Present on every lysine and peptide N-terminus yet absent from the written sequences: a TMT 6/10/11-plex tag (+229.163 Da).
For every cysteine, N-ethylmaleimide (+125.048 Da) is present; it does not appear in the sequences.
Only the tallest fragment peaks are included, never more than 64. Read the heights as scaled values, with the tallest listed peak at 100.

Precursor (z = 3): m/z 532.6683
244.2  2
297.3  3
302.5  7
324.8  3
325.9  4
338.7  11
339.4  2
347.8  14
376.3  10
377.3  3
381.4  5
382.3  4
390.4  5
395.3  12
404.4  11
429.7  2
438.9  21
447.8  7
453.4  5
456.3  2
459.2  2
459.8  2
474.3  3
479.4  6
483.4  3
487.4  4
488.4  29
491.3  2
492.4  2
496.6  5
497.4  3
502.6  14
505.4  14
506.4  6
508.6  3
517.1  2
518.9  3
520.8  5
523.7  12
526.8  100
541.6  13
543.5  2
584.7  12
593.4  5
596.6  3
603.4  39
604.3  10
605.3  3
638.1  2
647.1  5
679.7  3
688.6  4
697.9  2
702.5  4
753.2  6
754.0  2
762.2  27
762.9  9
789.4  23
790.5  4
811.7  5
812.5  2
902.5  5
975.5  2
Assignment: LLHTISVPALFR
Confidence: confident
Calculated monoisotopic mass: 1594.9762 Da; Error: +4.3 ppm; Matched intensity: 55%; Cleavages seen: 6 of 11; Precursor neutral mass: 1594.983 Da; Stretches of unproven order: L1-L2, P8-R12
Marked peaks:
244.2  2 ?
297.3  3 ?
302.5  7 ?
324.8  3 ?
325.9  4 ?
338.7  11 ?
339.4  2 ?
347.8  14 b4^2
376.3  10 ?
377.3  3 ?
381.4  5 ?
382.3  4 ?
390.4  5 ?
395.3  12 y7^2
404.4  11 b5^2
429.7  2 ?
438.9  21 b6-18^2
447.8  7 b6^2
453.4  5 ?
456.3  2 b2
459.2  2 ?
459.8  2 ?
474.3  3 ?
479.4  6 ?
483.4  3 ?
487.4  4 ?
488.4  29 b7-18^2 or y4-18
491.3  2 ?
492.4  2 ?
496.6  5 ?
497.4  3 ?
502.6  14 y9^2
505.4  14 ?
506.4  6 ?
508.6  3 ?
517.1  2 ?
518.9  3 ?
520.8  5 ?
523.7  12 ?
526.8  100 p-18^3
541.6  13 ?
543.5  2 ?
584.7  12 ?
593.4  5 b3
596.6  3 ?
603.4  39 y5
604.3  10 y5 M+1
605.3  3 ?
638.1  2 ?
647.1  5 ?
679.7  3 ?
688.6  4 ?
697.9  2 ?
702.5  4 y6
753.2  6 ?
754.0  2 ?
762.2  27 ?
762.9  9 ?
789.4  23 y7
790.5  4 y7 M+1
811.7  5 ?
812.5  2 ?
902.5  5 y8
975.5  2 ?

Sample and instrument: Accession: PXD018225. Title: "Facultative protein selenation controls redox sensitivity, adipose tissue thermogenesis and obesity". The specimen is from Mus musculus. Proteolytic enzyme: trypsin. The mass spectrometer used was LTQ Orbitrap Velos, with CID as the fragmentation method. Low-resolution MS/MS; allow 0.5 m/z on fragment masses.